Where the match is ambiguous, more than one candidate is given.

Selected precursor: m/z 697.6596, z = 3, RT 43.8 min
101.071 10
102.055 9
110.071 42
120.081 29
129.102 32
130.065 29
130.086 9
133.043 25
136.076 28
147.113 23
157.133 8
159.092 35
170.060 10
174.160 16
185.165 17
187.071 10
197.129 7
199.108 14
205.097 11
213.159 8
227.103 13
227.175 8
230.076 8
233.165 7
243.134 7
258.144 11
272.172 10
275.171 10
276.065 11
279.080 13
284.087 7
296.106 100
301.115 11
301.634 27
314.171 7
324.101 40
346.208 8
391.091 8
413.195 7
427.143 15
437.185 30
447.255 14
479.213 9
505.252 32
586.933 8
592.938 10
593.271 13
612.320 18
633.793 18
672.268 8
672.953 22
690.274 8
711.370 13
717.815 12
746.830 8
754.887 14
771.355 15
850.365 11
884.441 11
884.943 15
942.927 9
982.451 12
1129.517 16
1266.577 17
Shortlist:
1) C(+57.02)YLIFQHFENYETAQK (prob. 0.99)
Mods: carbamidomethylation on C1 | Molecular formula: C96H135N23O28S | Theoretical neutral mass: 2089.9568 Da | Mass error: +0.1 ppm | Explained intensity: 52% | Bond coverage: 10 of 15 | Precursor neutral mass: 2089.957 Da | Order taken from the database: C1-Y2, F5-Q6, E9-E12
Assigned peaks: immonium Q 101.071 | immonium E 102.055 | immonium H 110.071 | immonium F 120.081 | y1-H2O+ 129.102 | y1-NH3+ 130.086 | a1+ 133.043 | immonium Y 136.076 | y1+ 147.113 | int LI 227.175 | y2-NH3+ 258.144 | y2+ 275.171 | a2+ 296.106 | b2+ 324.101 | y3+ 346.208 | int FQH 413.195 | b3+ 437.185 | y4+ 447.255 | y10++ 633.793 | y12++ 771.355 | y14++ 884.441 | y14++ iso1 884.943 | y8+ 982.451 | y9+ 1129.517 | y10+ 1266.577

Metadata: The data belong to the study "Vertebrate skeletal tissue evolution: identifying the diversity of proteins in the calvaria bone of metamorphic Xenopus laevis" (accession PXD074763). The biological material was derived from Xenopus laevis. Sample conditions: material: calvaria bone (frontoparietal); time: stage NF60 (metamorphic tadpole). Peptides were produced with trypsin as the protease. Instrument: Q Exactive HF-X, HCD.